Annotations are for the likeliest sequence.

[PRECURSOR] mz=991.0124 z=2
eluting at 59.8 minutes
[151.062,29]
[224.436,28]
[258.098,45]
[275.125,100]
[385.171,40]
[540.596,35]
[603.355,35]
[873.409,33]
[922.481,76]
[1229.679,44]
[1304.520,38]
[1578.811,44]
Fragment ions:
b2+ 275.125
b3-H2O+ 385.171
y16++ 922.481
y11+ 1229.679
y14+ 1578.811
Candidate sequences:
#1 HHQSYVDGLNKAELELK | 90%
PTMs: none | Formula: C87H137N25O28 | Monoisotopic mass: 1980.0065 Da | Error: +1.9 ppm | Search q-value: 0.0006 | From protein: superoxide dismutase (BATR1942_08335, A0ABM5LXD3) | Location: 108-124 | Neutral mass: 1980.010 Da

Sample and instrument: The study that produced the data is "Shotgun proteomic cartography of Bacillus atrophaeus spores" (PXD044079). The sample is from Bacillus atrophaeus ATCC 9372. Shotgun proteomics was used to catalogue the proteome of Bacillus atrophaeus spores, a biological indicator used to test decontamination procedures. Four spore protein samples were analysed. The sample: strain: ATCC 9372; material: spores; extract: SDS-PAGE single band, trypsin digest. Peptides were generated by digestion with trypsin. Data were collected on Q Exactive HF.